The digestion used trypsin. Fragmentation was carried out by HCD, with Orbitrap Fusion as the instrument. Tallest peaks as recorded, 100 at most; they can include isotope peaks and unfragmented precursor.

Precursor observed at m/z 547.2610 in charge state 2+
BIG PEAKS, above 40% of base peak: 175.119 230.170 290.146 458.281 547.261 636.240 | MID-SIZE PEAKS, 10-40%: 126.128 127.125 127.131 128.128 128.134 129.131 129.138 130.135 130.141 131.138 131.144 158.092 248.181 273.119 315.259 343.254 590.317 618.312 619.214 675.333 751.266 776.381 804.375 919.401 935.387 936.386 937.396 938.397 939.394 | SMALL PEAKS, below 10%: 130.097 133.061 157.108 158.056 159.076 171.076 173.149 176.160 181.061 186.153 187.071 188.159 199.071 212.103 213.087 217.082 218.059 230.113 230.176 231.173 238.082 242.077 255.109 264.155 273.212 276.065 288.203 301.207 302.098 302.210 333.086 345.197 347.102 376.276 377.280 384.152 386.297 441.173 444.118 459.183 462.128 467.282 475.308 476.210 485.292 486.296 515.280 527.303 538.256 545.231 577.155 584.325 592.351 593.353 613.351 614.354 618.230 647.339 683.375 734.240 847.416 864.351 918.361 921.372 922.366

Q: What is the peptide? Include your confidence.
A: [TMT6plex]-IDC[Carbamidomethyl]GEDR
Match confidence: confident, 99%
Other possibilities: none found

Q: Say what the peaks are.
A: 126.13 [reporter]; 127.13 [reporter]; 127.13 [reporter]; 128.13 [reporter]; 128.13 [reporter]; 129.13 [reporter]; 129.14 [reporter]; 130.14 [reporter]; 130.14 [reporter]; 131.14 [reporter]; 131.14 [reporter]; 157.11 [y(1)-H2O]; 158.09 [y(1)-NH3]; 159.08 [internal-GE-CO]; 175.12 [y(1)]; 187.07 [internal-GE]; 218.06 [internal-C[Carbamidomethyl]G]; 230.17 [cleaved tag]; 231.17 [cleaved tag 13C]; 273.12 [y(2)-NH3]; 276.07 [internal-DC[Carbamidomethyl]]; 290.15 [y(2)]; 302.10 [internal-GED]; 315.26 [a(1)]; 333.09 [internal-DC[Carbamidomethyl]G]; 343.25 [b(1)]; 347.10 [internal-C[Carbamidomethyl]GE]; 458.28 [b(2)]; 459.18 [y(4)-NH3]; 462.13 [internal-DC[Carbamidomethyl]GE]; 476.21 [y(4)]; 538.26 [precursor-H2O++]; 547.26 [precursor++]; 590.32 [a(3)]; 618.23 [y(5)-H2O]; 618.31 [b(3)]; 619.21 [y(5)-NH3]; 636.24 [y(5)]; 647.34 [a(4)]; 675.33 [b(4)]; 734.24 [y(6)-NH3]; 751.27 [y(6)]; 776.38 [a(5)]; 804.38 [b(5)]; 919.40 [b(6)]

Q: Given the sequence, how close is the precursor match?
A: The calculated m/z is 547.2609, so the error is +0.2 ppm.

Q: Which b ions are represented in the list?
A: b1, b2, b3, b4, b5 and b6.

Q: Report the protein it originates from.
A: ubiquitinyl hydrolase 1 (Usp32, A0ABK0LXJ2), residues 1252 to 1258 (not unique: other genes encoding it, 1).